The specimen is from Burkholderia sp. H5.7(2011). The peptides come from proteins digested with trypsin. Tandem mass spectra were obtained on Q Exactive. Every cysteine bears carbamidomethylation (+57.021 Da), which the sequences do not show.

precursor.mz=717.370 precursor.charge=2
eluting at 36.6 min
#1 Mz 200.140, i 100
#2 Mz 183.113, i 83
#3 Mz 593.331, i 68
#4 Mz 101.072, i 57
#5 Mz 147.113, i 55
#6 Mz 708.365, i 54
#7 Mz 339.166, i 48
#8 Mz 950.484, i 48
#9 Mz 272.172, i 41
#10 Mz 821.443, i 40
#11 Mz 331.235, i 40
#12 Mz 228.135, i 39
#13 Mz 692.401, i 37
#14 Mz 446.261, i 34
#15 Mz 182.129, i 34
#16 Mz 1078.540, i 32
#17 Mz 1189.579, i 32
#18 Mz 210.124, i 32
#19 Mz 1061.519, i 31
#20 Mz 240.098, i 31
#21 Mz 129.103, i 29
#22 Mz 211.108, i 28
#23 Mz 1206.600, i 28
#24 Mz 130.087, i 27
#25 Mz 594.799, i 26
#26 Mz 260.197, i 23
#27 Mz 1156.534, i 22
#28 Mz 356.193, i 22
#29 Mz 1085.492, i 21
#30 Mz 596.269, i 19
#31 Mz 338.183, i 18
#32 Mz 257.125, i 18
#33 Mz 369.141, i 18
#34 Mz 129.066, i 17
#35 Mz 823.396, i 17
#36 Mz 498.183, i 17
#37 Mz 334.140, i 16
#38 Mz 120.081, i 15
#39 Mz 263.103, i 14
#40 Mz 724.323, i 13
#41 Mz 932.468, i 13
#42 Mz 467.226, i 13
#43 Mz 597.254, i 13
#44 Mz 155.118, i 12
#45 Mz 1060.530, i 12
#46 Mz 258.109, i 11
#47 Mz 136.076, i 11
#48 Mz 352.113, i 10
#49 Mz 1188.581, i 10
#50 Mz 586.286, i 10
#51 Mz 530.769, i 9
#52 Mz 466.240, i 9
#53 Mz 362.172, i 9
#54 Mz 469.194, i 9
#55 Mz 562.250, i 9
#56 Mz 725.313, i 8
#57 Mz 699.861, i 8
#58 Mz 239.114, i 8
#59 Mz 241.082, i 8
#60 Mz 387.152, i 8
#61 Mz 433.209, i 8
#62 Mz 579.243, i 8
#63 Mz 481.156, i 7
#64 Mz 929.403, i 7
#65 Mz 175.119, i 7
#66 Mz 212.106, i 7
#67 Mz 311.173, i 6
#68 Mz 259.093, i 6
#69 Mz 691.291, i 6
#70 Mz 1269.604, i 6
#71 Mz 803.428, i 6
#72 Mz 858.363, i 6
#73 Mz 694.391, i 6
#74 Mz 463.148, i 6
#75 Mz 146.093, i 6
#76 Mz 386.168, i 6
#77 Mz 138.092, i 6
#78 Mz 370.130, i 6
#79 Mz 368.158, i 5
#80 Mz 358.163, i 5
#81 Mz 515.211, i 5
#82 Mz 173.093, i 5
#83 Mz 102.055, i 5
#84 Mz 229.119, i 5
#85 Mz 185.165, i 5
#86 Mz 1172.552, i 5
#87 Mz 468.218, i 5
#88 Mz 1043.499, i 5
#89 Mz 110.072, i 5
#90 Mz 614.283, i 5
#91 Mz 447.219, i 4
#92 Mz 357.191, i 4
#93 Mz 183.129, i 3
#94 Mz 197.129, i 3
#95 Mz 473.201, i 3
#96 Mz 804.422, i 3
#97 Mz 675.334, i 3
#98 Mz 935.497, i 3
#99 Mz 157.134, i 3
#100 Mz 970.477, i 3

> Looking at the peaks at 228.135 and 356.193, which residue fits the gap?
For a gap of 128.058, the match is glutamine (Q), with residue mass 128.059.

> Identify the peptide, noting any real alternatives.
QVQQEEVFDAIK
Assignment confidence: firm
Other candidates: none in contention

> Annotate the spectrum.
ion	m/z
a1	101.07
immonium E	102.06
immonium F	120.08
y1-18	129.10
y1-17	130.09
y1	147.11
a2	200.14
b2-18	210.12
b2-17	211.11
b2	228.14
int. EV	229.12
int. QE-18	240.10
int. EE-18	241.08
int. QQ	257.13
int. QE	258.11
int. EE	259.09
y2	260.20
int. FD	263.10
y3	331.24
int. FDA	334.14
b3-18	338.18
b3-17	339.17
b3	356.19
int. EEV	358.16
int. VFD	362.17
int. QQE-18	368.16
int. QEE-18	369.14
int. QQE	386.17
int. QEE	387.15
int. VFDA	433.21
y4	446.26
b4-18	466.24
b4-17	467.23
int. QQEE	515.21
y9-18(2+)	530.77
y5	593.33
y10-18(2+)	594.80
b5-17	596.27
y6	692.40
parent-18(2+)	708.37
b6-18	724.32
b6-17	725.31
y7-18	803.43
y7-17	804.42
y7	821.44
b7-18	823.40
y8-18	932.47
y8	950.48
y9-18	1060.53
y9-17	1061.52
y9	1078.54
b9-18	1085.49
b10-18	1156.53
y10-18	1188.58
y10-17	1189.58
y10	1206.60
b11-18	1269.60

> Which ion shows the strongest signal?
For m/z 200.140, the assignment is a2: the first 2 residues (QV), charge 1+, minus CO.